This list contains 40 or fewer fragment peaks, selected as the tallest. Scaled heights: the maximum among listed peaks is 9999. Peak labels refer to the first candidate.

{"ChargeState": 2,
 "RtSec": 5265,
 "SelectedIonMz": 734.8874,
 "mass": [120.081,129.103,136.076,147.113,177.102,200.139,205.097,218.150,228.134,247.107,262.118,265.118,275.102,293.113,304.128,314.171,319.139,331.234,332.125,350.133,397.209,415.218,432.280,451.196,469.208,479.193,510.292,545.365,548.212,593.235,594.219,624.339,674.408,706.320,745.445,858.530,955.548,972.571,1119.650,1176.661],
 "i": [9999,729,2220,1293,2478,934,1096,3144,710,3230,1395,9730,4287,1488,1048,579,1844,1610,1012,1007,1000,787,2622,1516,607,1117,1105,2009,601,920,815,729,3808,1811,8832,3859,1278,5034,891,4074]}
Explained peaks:
| m/z | ion |
|---|---|
| 147.113 | y1 +K |
| 218.150 | y2 +A |
| 331.234 | y3 +I |
| 432.280 | y4 +T |
| 545.365 | y5 +L |
| 674.408 | y6 +E |
| 745.445 | y7 +A |
| 858.530 | y8 +L |
| 972.571 | y9 +N |
| 1119.650 | y10 +F |
| 1176.661 | y11 +G |
| 293.113 | b2 +EY |
| 350.133 | b3 +G |
| 129.103 | y1-H2O |
| 200.139 | y2-H2O |
| 955.548 | y9-NH3 |
| 275.102 | b2-H2O |
| 332.125 | b3-H2O |
| 479.193 | b4-H2O |
| 593.235 | b5-H2O |
| 594.219 | b5-NH3 |
| 706.320 | b6-H2O |
| 265.118 | a2 |
| 177.102 | int(GF-CO) |
| 205.097 | int(GF) |
| 228.134 | int(NL) |
| 262.118 | int(FN) |
| 314.171 | int(LAE) |
| 319.139 | int(GFN) |
| 415.218 | int(AELT) |
| 120.081 | imm F |
| 136.076 | imm Y |
Match: EYGFNLAELTIAK - confident
Modified residues: none | Formula: C68H105N15O21 | Calculated mass: 1467.7609 Da | Error: -0.5 ppm | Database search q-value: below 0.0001 | Organism: Paracoccus denitrificans | Neutral mass: 1467.760 Da | Order not fixed by the main ion series: E1-Y2

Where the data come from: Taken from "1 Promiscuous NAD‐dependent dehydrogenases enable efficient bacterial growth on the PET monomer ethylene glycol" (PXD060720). Sample species: Paracoccus denitrificans SD1. Experimental condition: material: cells. The proteins were cleaved with trypsin. The spectra come from Orbitrap Exploris 480, and fragmentation was by HCD.